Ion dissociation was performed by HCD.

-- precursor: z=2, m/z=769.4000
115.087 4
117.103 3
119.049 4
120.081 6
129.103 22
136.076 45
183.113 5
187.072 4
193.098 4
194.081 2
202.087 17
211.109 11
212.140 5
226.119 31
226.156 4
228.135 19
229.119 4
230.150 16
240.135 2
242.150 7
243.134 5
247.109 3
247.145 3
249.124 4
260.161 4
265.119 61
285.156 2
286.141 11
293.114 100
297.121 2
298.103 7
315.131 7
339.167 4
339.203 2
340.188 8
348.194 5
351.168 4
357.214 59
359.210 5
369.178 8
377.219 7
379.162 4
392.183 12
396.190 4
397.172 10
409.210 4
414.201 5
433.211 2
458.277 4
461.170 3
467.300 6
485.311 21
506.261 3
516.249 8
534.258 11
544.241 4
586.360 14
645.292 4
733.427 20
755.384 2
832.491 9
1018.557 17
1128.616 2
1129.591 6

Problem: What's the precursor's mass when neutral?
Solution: First m/z − 1.00728, then × 2: 1536.785 Da.

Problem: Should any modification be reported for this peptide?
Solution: No modification to report.

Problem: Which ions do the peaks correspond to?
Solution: b2 (293.114) | a2 (265.119) | y3 (357.214) | immonium Y (136.076) | int. PQ (226.119) | y4 (485.311) | y6 (733.427) | int. VQ (228.135) | y9 (1018.557) | int. TK (230.150) | y5 (586.360) | b3 (392.183) | int. GEV (286.141) | int. EV-H2O (211.109) | y7 (832.491) | y3-NH3 (340.188) | int. QGE (315.131) | y2-H2O (242.150) | int. FTK (377.219) | y4-H2O (467.300) | y10-NH3 (1129.591) | immonium F (120.081) | int. EVQG (414.201) | y2-NH3 (243.134) | int. TK-H2O (212.140) | int. VFT (348.194) | int. FTK-H2O (359.210) | int. FT (249.124) | int. GE (187.072) | int. KP (226.156) | int. EV (229.119) | y2 (260.161) | int. VF (247.145) | y3-H2O (339.203) | int. VQG (285.156) | y10-H2O (1128.616) | int. QGE-H2O (297.121) | int. GEVF (433.211)

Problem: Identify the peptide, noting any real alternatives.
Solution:
* YEVQGEVFTKPQL (99%)

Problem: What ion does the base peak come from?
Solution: What appears at m/z 293.114 is b2, namely the first 2 residues (YE), charge 1+.